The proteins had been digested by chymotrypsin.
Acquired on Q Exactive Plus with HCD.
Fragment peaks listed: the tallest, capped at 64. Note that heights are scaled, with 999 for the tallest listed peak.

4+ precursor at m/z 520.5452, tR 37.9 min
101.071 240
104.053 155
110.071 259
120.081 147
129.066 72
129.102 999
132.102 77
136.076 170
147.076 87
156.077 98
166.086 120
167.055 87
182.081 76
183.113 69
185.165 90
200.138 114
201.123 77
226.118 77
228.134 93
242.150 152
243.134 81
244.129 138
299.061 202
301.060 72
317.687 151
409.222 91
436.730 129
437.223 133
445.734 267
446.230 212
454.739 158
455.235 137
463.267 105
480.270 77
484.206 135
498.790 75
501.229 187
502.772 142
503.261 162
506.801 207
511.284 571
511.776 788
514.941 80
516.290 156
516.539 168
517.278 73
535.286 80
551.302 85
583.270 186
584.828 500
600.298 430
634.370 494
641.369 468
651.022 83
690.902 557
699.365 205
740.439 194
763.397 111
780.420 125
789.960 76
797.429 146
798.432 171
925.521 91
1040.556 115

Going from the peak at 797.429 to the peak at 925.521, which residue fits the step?
Taking the difference yields 128.092, in agreement with lysine (K), residue mass 128.095.

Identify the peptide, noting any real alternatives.
* KDEQVVVIKDKYPKARY [almost certain, 99%]

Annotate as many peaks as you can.
511.776 (y8-H2O++), 690.902 (y11++), 584.828 (y9++), 634.370 (y5), 641.369 (y10++), 600.298 (b5), 101.071 (imm Q), 699.365 (b6), 740.439 (y12++), 501.229 (b4), 583.270 (b5-NH3), 798.432 (b7), 136.076 (imm Y), 516.539 (p-NH3++++ 13C), 516.290 (p-NH3++++), 317.687 (y5++), 797.429 (y6), 244.129 (b2), 484.206 (b4-NH3), 780.420 (b7-H2O), 1040.556 (y8), 200.138 (internal KA), 463.267 (y7++), 228.134 (internal QV), 409.222 (y3), 925.521 (y7), 651.022 (y16+++), 535.286 (internal KDKY), 226.118 (b2-H2O), 182.081 (y1)

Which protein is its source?
Aprataxin (APTX, Q7Z2E3), residues 198 to 214.